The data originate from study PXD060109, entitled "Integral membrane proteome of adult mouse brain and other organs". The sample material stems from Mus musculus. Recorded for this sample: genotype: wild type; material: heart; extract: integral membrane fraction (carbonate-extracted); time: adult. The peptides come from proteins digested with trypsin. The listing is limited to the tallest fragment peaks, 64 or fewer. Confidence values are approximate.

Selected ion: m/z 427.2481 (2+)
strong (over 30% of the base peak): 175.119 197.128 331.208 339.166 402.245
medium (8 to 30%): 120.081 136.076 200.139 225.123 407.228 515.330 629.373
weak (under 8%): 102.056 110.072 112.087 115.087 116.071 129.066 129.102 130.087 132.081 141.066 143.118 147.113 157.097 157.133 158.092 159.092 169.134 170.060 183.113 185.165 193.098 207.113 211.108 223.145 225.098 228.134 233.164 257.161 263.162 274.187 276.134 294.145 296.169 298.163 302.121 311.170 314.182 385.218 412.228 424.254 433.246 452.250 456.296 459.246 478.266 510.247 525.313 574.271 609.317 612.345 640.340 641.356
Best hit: (pyro)-QLNLAGVR, probability 0.99
Mods: cyclisation to pyroglutamate on the N-terminus; Calculated monoisotopic mass: 852.4818 Da; Mass error: -0.1 ppm; Matched intensity: 80%; Cleavages seen: 6 of 7; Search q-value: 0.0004; From protein: NLR family member X1 (Nlrx1, Q3TL44); Position in protein: 700-707; Taxon: Mus musculus; Precursor neutral mass: 852.482 Da
Fragment matches: 402.245 = y4 | 339.166 = b3 | 331.208 = y3 | 197.128 = a2 | 175.119 = y1 | 225.123 = b2 | 515.330 = y5 | 200.139 = internal LN-28 | 629.373 = y6 | 385.218 = y4-17 | 228.134 = internal LN | 612.345 = y6-17 | 129.102 = internal GV-28 | 452.250 = b4 | 424.254 = a4 | 158.092 = y1-17 | 314.182 = y3-17 | 274.187 = y2 | 311.170 = a3 | 257.161 = y2-17 | 157.097 = internal GV | 112.087 = immonium R-17 | 129.066 = internal AG | 207.113 = b2-18